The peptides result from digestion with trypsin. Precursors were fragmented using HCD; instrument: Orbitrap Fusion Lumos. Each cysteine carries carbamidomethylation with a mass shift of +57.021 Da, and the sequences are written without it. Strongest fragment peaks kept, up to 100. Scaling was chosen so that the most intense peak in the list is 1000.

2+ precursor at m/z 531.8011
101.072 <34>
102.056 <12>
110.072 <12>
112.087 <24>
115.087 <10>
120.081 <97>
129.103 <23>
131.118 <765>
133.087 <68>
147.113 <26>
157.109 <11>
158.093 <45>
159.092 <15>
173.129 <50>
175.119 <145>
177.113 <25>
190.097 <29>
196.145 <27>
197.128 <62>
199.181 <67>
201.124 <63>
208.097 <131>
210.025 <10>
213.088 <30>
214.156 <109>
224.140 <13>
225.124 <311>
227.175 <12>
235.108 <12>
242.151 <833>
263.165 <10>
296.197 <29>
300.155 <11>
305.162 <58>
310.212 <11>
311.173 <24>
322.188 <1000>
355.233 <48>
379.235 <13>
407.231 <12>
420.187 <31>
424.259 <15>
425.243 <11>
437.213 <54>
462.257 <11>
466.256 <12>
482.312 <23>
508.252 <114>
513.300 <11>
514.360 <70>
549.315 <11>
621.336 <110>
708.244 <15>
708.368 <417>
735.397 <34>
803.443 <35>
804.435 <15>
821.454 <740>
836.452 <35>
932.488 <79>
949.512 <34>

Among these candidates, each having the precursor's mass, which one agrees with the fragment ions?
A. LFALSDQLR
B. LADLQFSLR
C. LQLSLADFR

LQLSLADFR, option C.

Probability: 0.99
Annotation: 175.119 y1 | 322.188 y2 | 437.213 y3 | 508.252 y4 | 621.336 y5 | 311.173 y5^2+ | 708.368 y6 | 821.454 y7 | 949.512 y8 | 242.151 b2 | 355.233 b3 | 157.109 y1-18 | 158.093 y1-17 | 305.162 y2-17 | 420.187 y3-17 | 803.443 y7-18 | 932.488 y8-17 | 466.256 y8-18^2+ | 224.140 b2-18 | 225.124 b2-17 | 424.259 b4-18 | 425.243 b4-17 | 214.156 a2 | 173.129 internal LS-28 | 201.124 internal LS | 300.155 internal LAD | 101.072 imm(Q) | 112.087 imm(R-17) | 120.081 imm(F)